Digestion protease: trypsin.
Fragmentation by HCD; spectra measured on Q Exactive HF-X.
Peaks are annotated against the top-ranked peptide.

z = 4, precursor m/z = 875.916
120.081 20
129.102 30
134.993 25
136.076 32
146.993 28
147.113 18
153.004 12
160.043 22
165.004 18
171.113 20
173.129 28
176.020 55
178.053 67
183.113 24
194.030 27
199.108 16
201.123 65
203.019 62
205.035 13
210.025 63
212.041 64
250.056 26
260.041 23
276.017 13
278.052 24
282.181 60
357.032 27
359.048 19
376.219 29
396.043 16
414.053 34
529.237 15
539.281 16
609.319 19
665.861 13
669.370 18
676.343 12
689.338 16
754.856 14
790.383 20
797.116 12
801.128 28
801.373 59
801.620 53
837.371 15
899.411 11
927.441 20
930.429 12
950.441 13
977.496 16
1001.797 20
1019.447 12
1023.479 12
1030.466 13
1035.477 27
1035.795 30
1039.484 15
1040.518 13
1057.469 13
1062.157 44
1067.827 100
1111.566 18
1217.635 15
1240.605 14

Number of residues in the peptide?
Its length is 30 residues.

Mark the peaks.
y1	147.113
y3	376.219
y4	539.281
y5	676.343
y6	790.383
y7	927.441
y8	1040.518
y9	1111.566
y10	1240.605
y11(2+)	689.338
y12(2+)	754.856
y15(2+)	899.411
y17(2+)	1023.479
y25(3+)	1001.797
y26(3+)	1035.477
y27(3+)	1067.827
b2	201.123
y1-18	129.102
b2-18	183.113
b3-18	282.181
a2	173.129
imm F	120.081
imm Y	136.076

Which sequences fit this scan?
LSVPTSEWQRGDVFTCSVMHEALHNHYTQK
Confidence: 99%

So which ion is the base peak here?
The peak at m/z 1067.827 is y27(3+): the last 27 residues (PTSEWQRGDVFTCSVMHEALHNHYTQK), charge 3+.

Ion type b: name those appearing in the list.
b2.

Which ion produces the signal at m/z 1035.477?
m/z 1035.477 is y26(3+): the last 26 residues (TSEWQRGDVFTCSVMHEALHNHYTQK), charge 3+.